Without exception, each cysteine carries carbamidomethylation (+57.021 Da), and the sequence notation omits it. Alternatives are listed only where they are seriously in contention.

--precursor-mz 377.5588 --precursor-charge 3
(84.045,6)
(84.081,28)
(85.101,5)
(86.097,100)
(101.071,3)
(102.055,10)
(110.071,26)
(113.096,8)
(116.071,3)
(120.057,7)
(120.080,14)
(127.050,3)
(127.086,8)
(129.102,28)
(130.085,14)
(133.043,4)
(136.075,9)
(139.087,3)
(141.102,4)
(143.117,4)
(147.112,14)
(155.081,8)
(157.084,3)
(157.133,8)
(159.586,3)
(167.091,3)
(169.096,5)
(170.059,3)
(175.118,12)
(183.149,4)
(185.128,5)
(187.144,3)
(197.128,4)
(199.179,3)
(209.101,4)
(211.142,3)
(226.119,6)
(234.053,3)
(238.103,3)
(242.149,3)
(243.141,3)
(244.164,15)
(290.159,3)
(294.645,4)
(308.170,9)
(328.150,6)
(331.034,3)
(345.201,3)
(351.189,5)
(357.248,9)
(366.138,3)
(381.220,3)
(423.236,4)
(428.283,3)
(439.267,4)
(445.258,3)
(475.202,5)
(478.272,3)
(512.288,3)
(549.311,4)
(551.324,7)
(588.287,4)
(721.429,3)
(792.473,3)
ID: LAGPAGIAVHPK
How sure: 0.99
PTMs: none; Molecular formula: C52H87N15O13; Calculated monoisotopic mass: 1129.6608 Da; Precursor mass error: -5.5 ppm; Intensity explained: 60%; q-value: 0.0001; Protein: SMP-30/Gluconolactonase/LRE-like region domain-containing protein (NITMOv2_0667, A0A0K2G820); Species: Nitrospira moscoviensis; Residues the ladder does not order: L1-A2, G6-I7, A8-V9
Marked peaks:
m/z 86.097: immonium L/I
m/z 129.102: y1-18
m/z 84.081: immonium K-17
m/z 110.071: immonium H
m/z 244.164: y2
m/z 147.112: y1
m/z 130.085: y1-17
m/z 308.170: int AVH
m/z 157.133: a2
m/z 155.081: int GP
m/z 127.086: int GP-28
m/z 551.324: y5
m/z 226.119: int AGP
m/z 169.096: int PA
m/z 185.128: b2
m/z 141.102: int PA-28
m/z 381.220: y3
m/z 792.473: y8
m/z 445.258: y9(2+)
m/z 242.149: b3
m/z 721.429: y7
Probably co-isolated: HAHELLAPLK [z=3] - b2 209.101, y3 357.248, y4 428.283, b4 475.202, b5 588.287

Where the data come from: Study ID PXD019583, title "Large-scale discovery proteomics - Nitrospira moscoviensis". Species sampled: Nitrospira moscoviensis. Recorded for this sample: run type: fraction series; strain: M-1; genome: NZ_CP011801.1; material: cells; medium: NOB mineral salts medium with nitrite; setting: membrane bioreactor, steady state; extract: soluble protein fraction, high pH reversed-phase fractionated; fraction: high pH fraction 4. The proteins had been digested by trypsin. Spectrometer: Q Exactive.